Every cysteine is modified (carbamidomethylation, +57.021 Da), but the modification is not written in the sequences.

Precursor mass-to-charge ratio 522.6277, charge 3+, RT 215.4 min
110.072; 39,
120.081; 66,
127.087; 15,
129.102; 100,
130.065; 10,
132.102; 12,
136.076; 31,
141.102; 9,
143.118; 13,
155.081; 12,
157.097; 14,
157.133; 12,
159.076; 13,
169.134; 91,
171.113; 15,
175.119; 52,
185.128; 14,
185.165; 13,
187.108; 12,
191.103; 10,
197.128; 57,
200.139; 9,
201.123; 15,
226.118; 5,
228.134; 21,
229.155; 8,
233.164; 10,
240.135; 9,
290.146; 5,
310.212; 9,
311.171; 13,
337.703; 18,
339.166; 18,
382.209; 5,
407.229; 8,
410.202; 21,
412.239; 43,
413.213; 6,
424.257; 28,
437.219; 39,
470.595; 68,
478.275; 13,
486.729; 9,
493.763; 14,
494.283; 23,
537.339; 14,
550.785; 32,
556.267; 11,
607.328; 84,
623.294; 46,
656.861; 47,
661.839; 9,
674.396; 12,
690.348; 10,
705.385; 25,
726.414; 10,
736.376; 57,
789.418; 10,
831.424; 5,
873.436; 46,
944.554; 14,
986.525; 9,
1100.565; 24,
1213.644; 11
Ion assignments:
- immonium H, 110.072
- immonium F, 120.081
- a2, 129.102
- b2, 157.097
- internal VP-28, 169.134
- y1, 175.119
- internal VP, 197.128
- internal IN-28, 200.139
- internal IN, 228.134
- y2, 290.146
- internal PVI, 310.212
- internal PVIN, 424.257
- y3, 437.219
- y11^3, 470.595
- internal INIH, 478.275
- y7^2, 493.763
- internal PVINI, 537.339
- y8^2, 550.785
- y9^2, 607.328
- y4, 623.294
- y10^2, 656.861
- internal PVINIH, 674.396
- y11^2, 705.385
- y5, 736.376
- y6, 873.436
- y7, 986.525
- y8, 1100.565
- y9, 1213.644
Peptide call: GVPVINIHLWFDR
Conf.: tentative
Next best: GVPVINLHLWFDR (tentative)
Observed mass: 1564.861 Da

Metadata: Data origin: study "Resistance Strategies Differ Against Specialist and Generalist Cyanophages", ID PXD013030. Sample details: organism: Synechococcus; treatment: cyanophage infection. The proteins underwent trypsin digestion. Setup: Q Exactive, HCD.